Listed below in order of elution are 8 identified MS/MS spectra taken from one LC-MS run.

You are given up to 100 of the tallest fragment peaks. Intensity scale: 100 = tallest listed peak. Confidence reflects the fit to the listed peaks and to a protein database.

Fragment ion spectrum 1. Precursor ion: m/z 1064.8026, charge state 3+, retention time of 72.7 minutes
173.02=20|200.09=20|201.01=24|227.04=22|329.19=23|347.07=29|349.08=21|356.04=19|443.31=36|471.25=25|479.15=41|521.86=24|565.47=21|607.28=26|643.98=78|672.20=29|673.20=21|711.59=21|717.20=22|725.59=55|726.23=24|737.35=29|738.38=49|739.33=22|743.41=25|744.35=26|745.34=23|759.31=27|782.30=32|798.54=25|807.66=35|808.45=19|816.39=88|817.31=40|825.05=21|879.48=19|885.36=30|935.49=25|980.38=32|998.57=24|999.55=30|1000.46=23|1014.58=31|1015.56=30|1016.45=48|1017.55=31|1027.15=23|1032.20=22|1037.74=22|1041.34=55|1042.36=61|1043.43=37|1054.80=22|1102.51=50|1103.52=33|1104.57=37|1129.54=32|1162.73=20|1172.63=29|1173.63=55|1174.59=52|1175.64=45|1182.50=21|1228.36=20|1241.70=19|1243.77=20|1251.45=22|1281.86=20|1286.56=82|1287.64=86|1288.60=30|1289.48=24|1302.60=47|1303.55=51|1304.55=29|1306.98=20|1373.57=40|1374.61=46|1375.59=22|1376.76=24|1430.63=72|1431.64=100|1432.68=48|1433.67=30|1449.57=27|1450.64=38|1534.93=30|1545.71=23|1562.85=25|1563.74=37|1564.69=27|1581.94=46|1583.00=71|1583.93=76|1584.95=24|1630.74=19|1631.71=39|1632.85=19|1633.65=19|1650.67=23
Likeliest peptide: RGTGAGGDSGPEEDYLSLGAEACNFMQSSSAK 90%
Source protein: Synaptopodin-2 (SYNPO2, Q9UMS6)
Location: 721-752
What each peak is:
  200.09 y(2)-H2O
  443.31 b(5)
  479.15 y(5)
  521.86 b(12)(2+)
  607.28 y(6)
  643.98 b(14)(2+)
  672.20 b(8)
  725.59 b(15)(2+)
  738.38 y(7)
  739.33 y(7) iso1
  759.31 b(9)
  782.30 b(16)(2+)
  816.39 b(10)
  817.31 b(10) iso1
  885.36 y(8)
  999.55 y(9)
  1000.46 y(9) iso1
  1042.36 b(12)
  1043.43 b(12) iso1
  1102.51 y(10)
  1103.52 y(10) iso1
  1173.63 y(11)
  1228.36 b(25)(2+)
  1286.56 b(14)
  1302.60 y(12)
  1373.57 y(13)
  1430.63 y(14)
  1431.64 b(15)-H2O
  1432.68 b(15)-H2O iso1
  1449.57 b(15)
  1545.71 b(16)-NH3
  1562.85 b(16)
  1630.74 y(16)

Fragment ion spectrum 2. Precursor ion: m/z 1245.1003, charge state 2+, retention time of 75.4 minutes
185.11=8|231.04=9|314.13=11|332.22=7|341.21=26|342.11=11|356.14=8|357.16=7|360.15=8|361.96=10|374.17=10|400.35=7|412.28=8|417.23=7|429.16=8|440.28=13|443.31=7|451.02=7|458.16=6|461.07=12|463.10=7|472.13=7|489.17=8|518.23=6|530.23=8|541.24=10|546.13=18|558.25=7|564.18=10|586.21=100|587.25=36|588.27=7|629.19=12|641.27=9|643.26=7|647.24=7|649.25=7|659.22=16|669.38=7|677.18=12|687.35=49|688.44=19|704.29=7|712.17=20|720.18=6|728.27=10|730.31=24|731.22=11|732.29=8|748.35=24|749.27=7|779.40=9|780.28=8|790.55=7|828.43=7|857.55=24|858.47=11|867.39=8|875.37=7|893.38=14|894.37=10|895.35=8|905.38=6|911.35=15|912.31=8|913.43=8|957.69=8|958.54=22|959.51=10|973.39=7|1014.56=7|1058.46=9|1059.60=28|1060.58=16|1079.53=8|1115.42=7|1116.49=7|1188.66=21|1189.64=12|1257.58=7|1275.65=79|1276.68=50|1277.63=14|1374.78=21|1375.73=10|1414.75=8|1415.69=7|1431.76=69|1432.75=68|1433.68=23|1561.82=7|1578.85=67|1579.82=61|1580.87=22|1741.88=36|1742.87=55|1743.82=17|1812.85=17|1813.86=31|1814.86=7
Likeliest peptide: TTEECLAYFGVSETTGLTPDQVK 90%
Source protein: Sarcoplasmic/endoplasmic reticulum calcium ATPase 1 (ATP2A1, O14983)
Location: 8-30
What each peak is:
  185.11 b(2)-H2O
  314.13 b(3)-H2O
  332.22 b(3)
  374.17 y(3)
  443.31 b(4)-H2O
  461.07 b(4)
  489.17 y(4)
  546.13 b(5)-H2O
  564.18 b(5)
  586.21 y(5)
  587.25 y(5) iso1
  649.25 a(6)
  659.22 b(6)-H2O
  669.38 y(6)-H2O
  677.18 b(6)
  687.35 y(6)
  688.44 y(6) iso1
  730.31 b(7)-H2O
  731.22 b(7)-H2O iso1
  748.35 b(7)
  749.27 b(7) iso1
  857.55 y(8)
  858.47 y(8) iso1
  893.38 b(8)-H2O
  894.37 b(8)-H2O iso1
  911.35 b(8)
  912.31 b(8) iso1
  958.54 y(9)
  959.51 y(9) iso1
  1058.46 b(9)
  1059.60 y(10)
  1060.58 y(10) iso1
  1079.53 y(20)(2+)
  1115.42 b(10)
  1116.49 b(10) iso1
  1188.66 y(11)
  1189.64 y(11) iso1
  1257.58 y(12)-H2O
  1275.65 y(12)
  1276.68 y(12) iso1
  1374.78 y(13)
  1375.73 y(13) iso1
  1414.75 y(14)-NH3
  1415.69 y(14)-NH3 iso1
  1431.76 y(14)
  1432.75 y(14) iso1
  1561.82 y(15)-NH3
  1578.85 y(15)
  1579.82 y(15) iso1
  1741.88 y(16)
  1812.85 y(17)

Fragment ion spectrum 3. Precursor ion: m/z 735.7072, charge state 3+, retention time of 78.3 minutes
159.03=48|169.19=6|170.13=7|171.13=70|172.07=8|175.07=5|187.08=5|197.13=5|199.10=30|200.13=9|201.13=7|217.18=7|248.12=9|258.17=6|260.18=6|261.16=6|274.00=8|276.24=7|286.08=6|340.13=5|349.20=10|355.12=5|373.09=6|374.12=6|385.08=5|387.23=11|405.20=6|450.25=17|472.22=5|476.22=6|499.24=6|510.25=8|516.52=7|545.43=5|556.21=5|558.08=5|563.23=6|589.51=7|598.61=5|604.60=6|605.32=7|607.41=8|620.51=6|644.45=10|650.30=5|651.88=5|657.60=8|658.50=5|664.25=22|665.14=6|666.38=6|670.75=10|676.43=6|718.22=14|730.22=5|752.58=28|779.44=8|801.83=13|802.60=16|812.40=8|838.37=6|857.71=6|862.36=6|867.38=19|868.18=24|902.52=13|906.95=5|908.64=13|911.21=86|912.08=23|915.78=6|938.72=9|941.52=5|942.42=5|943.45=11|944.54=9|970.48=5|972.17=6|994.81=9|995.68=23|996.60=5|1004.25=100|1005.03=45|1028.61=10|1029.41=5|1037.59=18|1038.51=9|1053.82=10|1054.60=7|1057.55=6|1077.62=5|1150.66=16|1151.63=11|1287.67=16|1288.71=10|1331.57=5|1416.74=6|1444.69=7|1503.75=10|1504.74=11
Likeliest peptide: VVWSMVSEHLEECIITTTK 90%
Source protein: Titin (TTN, Q8WZ42)
Location: 27938-27956
What each peak is:
  159.03 imm W
  171.13 a(2)
  199.10 b(2)
  248.12 y(2)
  349.20 y(3)
  450.25 y(4)
  472.22 b(4)
  510.25 y(9)-H2O(2+)
  545.43 y(5)-H2O
  644.45 y(11)(2+)
  676.43 y(6)
  752.58 y(13)(2+)
  779.44 y(7)
  801.83 y(14)(2+)
  867.38 y(15)(2+)
  908.64 y(8)
  911.21 y(16)(2+)
  1004.25 y(17)(2+)
  1037.59 y(9)
  1038.51 y(9) iso1
  1053.82 y(18)(2+)
  1150.66 y(10)
  1151.63 y(10) iso1
  1287.67 y(11)
  1288.71 y(11) iso1
  1416.74 y(12)
  1503.75 y(13)
  1504.74 y(13) iso1

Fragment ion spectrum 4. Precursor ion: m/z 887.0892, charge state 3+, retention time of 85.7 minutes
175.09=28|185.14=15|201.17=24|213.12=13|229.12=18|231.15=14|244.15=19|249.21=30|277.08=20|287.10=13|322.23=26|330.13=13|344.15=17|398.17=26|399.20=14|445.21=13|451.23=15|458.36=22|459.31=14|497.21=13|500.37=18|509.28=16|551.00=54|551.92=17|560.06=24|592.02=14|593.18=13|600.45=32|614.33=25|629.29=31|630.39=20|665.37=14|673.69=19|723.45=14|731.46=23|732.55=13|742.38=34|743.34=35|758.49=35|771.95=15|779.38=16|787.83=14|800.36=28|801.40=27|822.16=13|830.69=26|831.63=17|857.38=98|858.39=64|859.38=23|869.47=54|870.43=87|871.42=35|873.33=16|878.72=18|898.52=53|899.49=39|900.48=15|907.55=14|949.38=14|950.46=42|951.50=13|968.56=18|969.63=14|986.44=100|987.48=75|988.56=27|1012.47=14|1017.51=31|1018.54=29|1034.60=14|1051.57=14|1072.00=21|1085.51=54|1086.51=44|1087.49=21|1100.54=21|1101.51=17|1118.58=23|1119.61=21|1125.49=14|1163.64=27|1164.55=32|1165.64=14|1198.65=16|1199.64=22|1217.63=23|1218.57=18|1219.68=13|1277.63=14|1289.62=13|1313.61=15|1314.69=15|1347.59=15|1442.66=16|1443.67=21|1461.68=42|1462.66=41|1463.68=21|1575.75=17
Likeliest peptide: RDVEELQFTVEDLVEGGEYEFR 99%
Mods: none
Backbone bonds with an ion: 17 of 21
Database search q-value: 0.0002
Source protein: Titin (TTN, Q8WZ42)
Location: 16996-17017
Order not fixed by the main ion series: R1-E5
What each peak is:
  175.09 y(1)
  244.15 a(2)
  322.23 y(2)
  451.23 y(3)
  500.37 b(4) or b(8)-H2O(2+)
  509.28 b(8)(2+)
  560.06 b(9)(2+)
  614.33 y(4)
  629.29 b(5)
  731.46 b(12)(2+)
  742.38 b(6)
  743.34 y(5)
  787.83 b(13)(2+)
  800.36 y(6)
  822.16 y(14)(2+)
  857.38 y(7)
  858.39 y(7) iso1
  870.43 b(7)
  871.42 b(7) iso1
  986.44 y(8)
  987.48 y(8) iso1
  1017.51 b(8)
  1085.51 y(9)
  1086.51 y(9) iso1
  1100.54 b(9)-H2O
  1118.58 b(9)
  1198.65 y(10)
  1199.64 b(10)-H2O
  1217.63 b(10)
  1218.57 b(10) iso1
  1313.61 y(11)
  1314.69 y(11) iso1
  1442.66 y(12)
  1443.67 b(12)-H2O
  1461.68 b(12)
  1462.66 b(12) iso1

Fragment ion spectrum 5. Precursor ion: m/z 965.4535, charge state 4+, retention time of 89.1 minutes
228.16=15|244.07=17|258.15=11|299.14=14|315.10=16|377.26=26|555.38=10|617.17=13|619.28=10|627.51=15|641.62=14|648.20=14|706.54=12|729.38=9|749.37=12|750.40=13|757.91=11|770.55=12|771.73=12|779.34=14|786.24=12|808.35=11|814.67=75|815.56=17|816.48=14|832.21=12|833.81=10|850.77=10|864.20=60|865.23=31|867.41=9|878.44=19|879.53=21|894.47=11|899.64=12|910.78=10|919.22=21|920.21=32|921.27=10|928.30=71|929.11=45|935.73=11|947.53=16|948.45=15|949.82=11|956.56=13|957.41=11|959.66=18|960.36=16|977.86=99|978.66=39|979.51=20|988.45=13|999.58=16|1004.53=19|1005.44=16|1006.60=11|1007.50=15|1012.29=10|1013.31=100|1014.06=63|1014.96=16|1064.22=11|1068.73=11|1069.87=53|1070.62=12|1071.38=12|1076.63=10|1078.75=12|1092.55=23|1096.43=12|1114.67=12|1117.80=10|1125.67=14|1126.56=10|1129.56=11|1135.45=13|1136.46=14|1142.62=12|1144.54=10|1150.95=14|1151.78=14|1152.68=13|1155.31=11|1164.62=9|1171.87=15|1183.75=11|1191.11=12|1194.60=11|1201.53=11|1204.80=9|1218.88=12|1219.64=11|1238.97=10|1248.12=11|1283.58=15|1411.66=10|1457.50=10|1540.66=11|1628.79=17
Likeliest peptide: FTCSAVNEAGTVSTSCYLAVQVSEEFEKETTAVTEK 90%
Source protein: Titin (TTN, Q8WZ42)
Location: 1013-1048
What each peak is:
  258.15 y(2)-H2O
  377.26 y(3)
  648.20 y(6)
  706.54 y(12)(2+)
  749.37 y(7)
  814.67 y(14)(2+)
  864.20 y(15)(2+)
  878.44 y(8)
  928.30 y(16)(2+)
  977.86 y(17)(2+)
  1013.31 y(18)(2+)
  1069.87 y(19)(2+)
  1135.45 y(10)
  1150.95 y(20)(2+) or b(23)-H2O(2+)
  1411.66 y(12)
  1540.66 y(13) or b(16)-H2O

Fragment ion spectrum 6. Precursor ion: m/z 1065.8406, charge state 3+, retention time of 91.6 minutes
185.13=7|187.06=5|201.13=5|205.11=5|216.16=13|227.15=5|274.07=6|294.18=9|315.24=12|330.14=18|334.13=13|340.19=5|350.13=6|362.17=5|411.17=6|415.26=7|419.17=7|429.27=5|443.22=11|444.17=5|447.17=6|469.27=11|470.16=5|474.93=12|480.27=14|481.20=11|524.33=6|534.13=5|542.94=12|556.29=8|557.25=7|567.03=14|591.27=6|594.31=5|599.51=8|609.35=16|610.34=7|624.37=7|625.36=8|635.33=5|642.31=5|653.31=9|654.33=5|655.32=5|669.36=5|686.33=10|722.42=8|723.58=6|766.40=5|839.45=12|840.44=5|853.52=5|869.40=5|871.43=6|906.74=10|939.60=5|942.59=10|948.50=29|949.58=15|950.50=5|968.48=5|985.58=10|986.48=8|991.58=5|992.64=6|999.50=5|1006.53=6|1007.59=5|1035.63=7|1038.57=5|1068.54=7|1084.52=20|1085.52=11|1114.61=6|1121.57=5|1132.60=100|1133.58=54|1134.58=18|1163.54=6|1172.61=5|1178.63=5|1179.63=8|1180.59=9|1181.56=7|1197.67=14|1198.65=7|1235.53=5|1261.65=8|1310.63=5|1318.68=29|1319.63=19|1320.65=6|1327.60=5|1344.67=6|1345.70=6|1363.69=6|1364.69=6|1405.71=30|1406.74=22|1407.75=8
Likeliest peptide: SQNINEGQNVLFTCEISGEPSPEIEWFK 90%
Source protein: Titin (TTN, Q8WZ42)
Location: 34069-34096
What each peak is:
  216.16 b(2)
  294.18 y(2)
  330.14 b(3)
  443.22 b(4)
  444.17 b(4) iso1
  474.93 y(7)(2+)
  480.27 y(3)
  542.94 b(10)(2+)
  567.03 y(9)(2+)
  609.35 y(4)
  610.34 y(4) iso1
  669.36 b(6)-NH3
  686.33 b(6)
  722.42 y(5)
  839.45 b(15)(2+)
  871.43 b(8)
  939.60 b(17)(2+)
  948.50 y(7)
  949.58 y(7) iso1
  985.58 b(9)
  1035.63 y(8)
  1084.52 b(10)
  1085.52 b(10) iso1
  1114.61 y(9)-H2O
  1132.60 y(9)
  1133.58 y(9) iso1
  1179.63 b(11)-H2O
  1180.59 b(11)-NH3
  1181.56 b(11)-NH3 iso1
  1197.67 b(11)
  1198.65 b(11) iso1
  1261.65 y(10)
  1318.68 y(11)
  1319.63 y(11) iso1
  1344.67 b(12)
  1405.71 y(12)
  1406.74 y(12) iso1

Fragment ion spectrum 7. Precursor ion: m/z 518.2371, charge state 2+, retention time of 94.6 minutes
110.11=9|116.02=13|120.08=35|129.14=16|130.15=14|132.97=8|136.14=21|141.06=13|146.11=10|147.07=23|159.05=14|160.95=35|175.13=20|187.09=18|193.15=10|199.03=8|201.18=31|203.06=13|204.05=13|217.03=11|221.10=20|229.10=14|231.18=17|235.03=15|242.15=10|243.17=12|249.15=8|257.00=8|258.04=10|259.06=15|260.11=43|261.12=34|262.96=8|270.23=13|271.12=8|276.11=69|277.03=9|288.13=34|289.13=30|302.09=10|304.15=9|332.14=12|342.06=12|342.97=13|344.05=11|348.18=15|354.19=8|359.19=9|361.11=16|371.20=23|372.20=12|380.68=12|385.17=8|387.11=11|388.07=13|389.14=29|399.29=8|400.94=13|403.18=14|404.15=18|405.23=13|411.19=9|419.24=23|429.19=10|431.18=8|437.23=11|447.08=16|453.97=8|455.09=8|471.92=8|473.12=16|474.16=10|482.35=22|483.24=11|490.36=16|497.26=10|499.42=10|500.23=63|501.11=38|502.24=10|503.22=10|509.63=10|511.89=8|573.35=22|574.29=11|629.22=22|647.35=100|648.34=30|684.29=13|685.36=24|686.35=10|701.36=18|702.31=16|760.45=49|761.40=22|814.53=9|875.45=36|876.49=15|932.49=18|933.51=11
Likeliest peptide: CGDLEEELK 90%
What each peak is:
  129.14 y(1)-H2O
  132.97 a(2)
  147.07 y(1)
  160.95 b(2)
  242.15 y(2)-H2O
  243.17 y(2)-NH3
  258.04 b(3)-H2O
  260.11 y(2)
  276.11 b(3)
  371.20 y(3)-H2O or b(4)-H2O
  389.14 b(4)
  500.23 b(5)-H2O
  629.22 b(6)-H2O
  647.35 y(5)
  648.34 y(5) iso1
  760.45 y(6)
  761.40 y(6) iso1
  875.45 y(7)
  876.49 y(7) iso1
  932.49 y(8)
  933.51 y(8) iso1

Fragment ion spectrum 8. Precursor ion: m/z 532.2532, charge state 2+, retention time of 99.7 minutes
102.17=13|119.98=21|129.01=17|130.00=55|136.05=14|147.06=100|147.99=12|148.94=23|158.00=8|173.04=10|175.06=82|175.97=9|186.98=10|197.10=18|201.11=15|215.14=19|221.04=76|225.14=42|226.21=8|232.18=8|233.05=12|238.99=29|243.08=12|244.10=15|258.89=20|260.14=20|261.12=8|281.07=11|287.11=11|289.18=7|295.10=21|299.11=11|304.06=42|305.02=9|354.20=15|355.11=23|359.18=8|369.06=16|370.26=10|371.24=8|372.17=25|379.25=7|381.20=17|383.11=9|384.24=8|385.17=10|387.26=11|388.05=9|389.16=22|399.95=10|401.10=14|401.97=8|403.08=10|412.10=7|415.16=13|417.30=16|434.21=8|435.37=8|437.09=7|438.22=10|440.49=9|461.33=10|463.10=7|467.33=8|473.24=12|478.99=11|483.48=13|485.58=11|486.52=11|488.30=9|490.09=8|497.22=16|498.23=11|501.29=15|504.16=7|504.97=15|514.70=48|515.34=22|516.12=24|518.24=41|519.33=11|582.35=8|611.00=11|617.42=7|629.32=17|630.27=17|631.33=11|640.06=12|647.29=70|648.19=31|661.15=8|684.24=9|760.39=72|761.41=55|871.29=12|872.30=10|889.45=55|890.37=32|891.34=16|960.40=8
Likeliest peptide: CAELEEELK 90%
Source protein: Tropomyosin alpha-1 chain (TPM1, P09493)
Location: 190-198
What each peak is:
  147.06 y(1) or a(2)
  175.06 b(2)
  260.14 y(2)
  304.06 b(3)
  389.16 y(3)
  518.24 y(4)
  519.33 y(4) iso1
  629.32 y(5)-H2O
  630.27 y(5)-NH3
  647.29 y(5)
  648.19 y(5) iso1
  760.39 y(6)
  889.45 y(7)
  890.37 y(7) iso1
  960.40 y(8)

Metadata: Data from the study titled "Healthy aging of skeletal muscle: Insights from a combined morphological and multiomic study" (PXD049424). This sample is of Homo sapiens origin. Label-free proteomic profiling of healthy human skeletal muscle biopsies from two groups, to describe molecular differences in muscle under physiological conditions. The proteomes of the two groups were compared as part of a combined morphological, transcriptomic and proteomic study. Sample conditions: material: skeletal muscle biopsy; clinical group: healthy (no neuromuscular disorder); extract: whole tissue protein lysate, tryptic digest. The sample was digested using trypsin. Acquisition details: instrument Orbitrap Fusion Lumos, fragmentation HCD. Fragments were measured at unit resolution, so match them within 0.5 m/z.